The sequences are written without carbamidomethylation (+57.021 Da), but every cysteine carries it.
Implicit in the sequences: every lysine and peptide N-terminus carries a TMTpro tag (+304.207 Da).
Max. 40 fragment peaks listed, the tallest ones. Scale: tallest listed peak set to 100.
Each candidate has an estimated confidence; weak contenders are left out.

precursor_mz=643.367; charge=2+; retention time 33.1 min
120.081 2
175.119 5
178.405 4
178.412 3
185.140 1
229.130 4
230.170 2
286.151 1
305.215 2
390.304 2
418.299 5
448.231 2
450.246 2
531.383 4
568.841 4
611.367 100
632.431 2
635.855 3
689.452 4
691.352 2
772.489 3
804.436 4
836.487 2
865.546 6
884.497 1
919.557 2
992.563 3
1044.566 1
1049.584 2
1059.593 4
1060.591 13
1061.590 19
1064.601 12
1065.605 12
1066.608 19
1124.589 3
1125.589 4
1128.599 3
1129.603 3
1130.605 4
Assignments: p-CH4SO²⁺ 611.367, b1 418.299, y1 175.119, y7-CH4SO 804.436, b2 531.383, b4 689.452, b5-CH4SO 772.489, a1 390.304, b5 836.487, y6-CH4SO 691.352, cleaved tag 305.215, imm. F 120.081, b6-CH4SO 919.557, b3 632.431, y3 450.246, y2-NH3 286.151
First choice: LITGM[+15.9949]FQR
Confidence: fairly high
PTMs: oxidation on M5; Formula: C51[13C]7H97N13[15N]2O15S; Intensity explained: 52%; Backbone bonds with an ion: 6 of 7; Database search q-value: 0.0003; Precursor neutral mass: 1284.719 Da; Peptide ends: one end was not made by the enzyme; Order taken from the database: F6-Q7

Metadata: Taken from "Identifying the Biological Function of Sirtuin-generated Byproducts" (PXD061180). The sample is from Homo sapiens. Experimental condition: strain: HCT116; material: cell lysate; extract: soluble fraction after 48-58 °C heat gradient; multiplexed treatments: water control, O-acetyl-ADP-ribose, ADP-ribose, nicotinamide, NAD, AMP (1 mM each). The protease used was trypsin. These are HCD spectra acquired on Orbitrap Fusion Lumos.